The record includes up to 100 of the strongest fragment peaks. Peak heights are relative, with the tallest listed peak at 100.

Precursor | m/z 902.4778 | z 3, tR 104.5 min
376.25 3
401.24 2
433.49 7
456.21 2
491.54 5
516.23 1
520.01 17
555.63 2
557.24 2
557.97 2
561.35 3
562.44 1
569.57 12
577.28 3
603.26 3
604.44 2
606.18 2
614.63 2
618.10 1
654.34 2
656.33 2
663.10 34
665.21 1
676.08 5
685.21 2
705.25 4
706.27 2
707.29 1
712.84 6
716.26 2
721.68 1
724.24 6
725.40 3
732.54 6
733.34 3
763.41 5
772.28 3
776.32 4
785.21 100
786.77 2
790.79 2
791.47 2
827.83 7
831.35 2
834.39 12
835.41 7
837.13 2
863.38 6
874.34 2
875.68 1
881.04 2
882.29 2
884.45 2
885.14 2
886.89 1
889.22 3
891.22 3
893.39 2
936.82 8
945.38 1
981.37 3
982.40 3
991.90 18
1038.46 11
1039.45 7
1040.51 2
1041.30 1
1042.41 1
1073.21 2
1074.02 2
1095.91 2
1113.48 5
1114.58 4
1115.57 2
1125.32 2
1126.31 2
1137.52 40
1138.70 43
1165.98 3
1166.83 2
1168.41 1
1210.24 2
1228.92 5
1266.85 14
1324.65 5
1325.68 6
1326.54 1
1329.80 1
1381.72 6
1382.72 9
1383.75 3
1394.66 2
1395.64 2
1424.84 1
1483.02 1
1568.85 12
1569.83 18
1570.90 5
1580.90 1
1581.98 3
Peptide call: [TMT6plex]-YVNVEFGVPFPNPANDLSDLLR
Probability: 99%
Molecular formula: C122[13C]4H190N29[15N]O36 | Error: +1.9 ppm | Cleavages seen: 9 of 21 | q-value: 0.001 | Protein match: Insulin receptor substrate 4 (IRS4, O14654) | Taxon: Homo sapiens | Observed mass: 2704.412 Da | Specificity: one end was not made by the enzyme | Residues whose order the peaks leave open: Y1-V4, P9-F10, P11-N12, P13-L17, S18-D19, L20-R22
Interpreted peaks: 401.24 is y3+ +LLR, 603.26 is y5+ +SD, 1113.48 is y10+, 1324.65 is y12+ +PN, 663.10 is y12++, 1568.85 is y14+ +PF, 785.21 is y14++, 936.82 is y17++ +FGV, 705.25 is b4+, 981.37 is b6+ +EF, 1038.46 is b7+ +G, 520.01 is b7++, 1137.52 is b8+ +V, 569.57 is b8++, 1381.72 is b10+ +PF, 991.90 is y18-H2O++, 834.39 is b5+ or y15++, 604.44 is y5+ isotope, 706.27 is b4+ isotope, 1039.45 is b7+ isotope, 1114.58 is y10+ isotope

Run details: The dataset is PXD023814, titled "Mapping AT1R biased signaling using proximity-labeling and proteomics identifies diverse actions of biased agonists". The analysed material came from Homo sapiens. The study maps proteins near the angiotensin II type 1 receptor (AT1R) after stimulation with six ligands of different bias (full agonist, partial agonist, G protein-biased and beta-arrestin-biased agonists) at 90 s, 10 min and 60 min, using APEX peroxidase proximity labeling in receptor-overexpressing cells. Biotinylated proteins were enriched and quantified by multiplexed TMT proteomics, with four independent experiments per time point. Sample details: material: cells (streptavidin-enriched proximity-labeled proteins); genotype: doxycycline-inducible AT1R-APEX overexpression; extract: biotin-streptavidin enrichment; method: TMT multiplexed labeling, Orbitrap. The peptides result from digestion with trypsin. The technique used to fragment the peptides was CID. Fragment tolerance: 0.5 m/z.